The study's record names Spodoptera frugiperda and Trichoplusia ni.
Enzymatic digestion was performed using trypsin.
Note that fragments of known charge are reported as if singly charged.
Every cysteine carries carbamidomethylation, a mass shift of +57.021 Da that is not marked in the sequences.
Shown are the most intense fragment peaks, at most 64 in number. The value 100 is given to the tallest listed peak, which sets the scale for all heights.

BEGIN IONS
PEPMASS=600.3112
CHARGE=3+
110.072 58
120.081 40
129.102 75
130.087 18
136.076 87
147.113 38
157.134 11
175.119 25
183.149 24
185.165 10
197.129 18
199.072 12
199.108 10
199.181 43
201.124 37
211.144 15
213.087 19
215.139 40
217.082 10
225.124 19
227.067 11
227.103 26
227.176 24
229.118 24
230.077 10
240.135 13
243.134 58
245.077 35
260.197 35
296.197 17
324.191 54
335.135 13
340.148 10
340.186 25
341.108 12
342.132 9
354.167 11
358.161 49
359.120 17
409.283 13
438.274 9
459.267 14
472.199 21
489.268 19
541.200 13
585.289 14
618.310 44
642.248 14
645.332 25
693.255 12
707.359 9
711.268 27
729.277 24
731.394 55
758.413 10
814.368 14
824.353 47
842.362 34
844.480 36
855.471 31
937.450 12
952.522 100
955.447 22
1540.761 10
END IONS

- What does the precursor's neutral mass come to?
  1797.912 Da, where the mass equals 3 times (m/z − 1.00728).

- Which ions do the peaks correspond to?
  110.072 → imm. H
129.102 → y1-18
130.087 → y1-17
147.113 → y1
260.197 → y2
341.108 → internal END-18
359.120 → internal END
489.268 → y4
541.200 → b5
618.310 → y5
642.248 → b6
711.268 → b7-18
729.277 → b7
731.394 → y6
814.368 → a8
824.353 → b8-18
842.362 → b8
844.480 → y7
955.447 → b9

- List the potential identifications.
  1) SNSHDTSLILLENDIK [99%]

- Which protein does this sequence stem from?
  SFRICE_005560 (SFRICE_005560, A0A2H1VT66, Spodoptera frugiperda), residues 516 to 531; it is shared, with other genes numbering 2.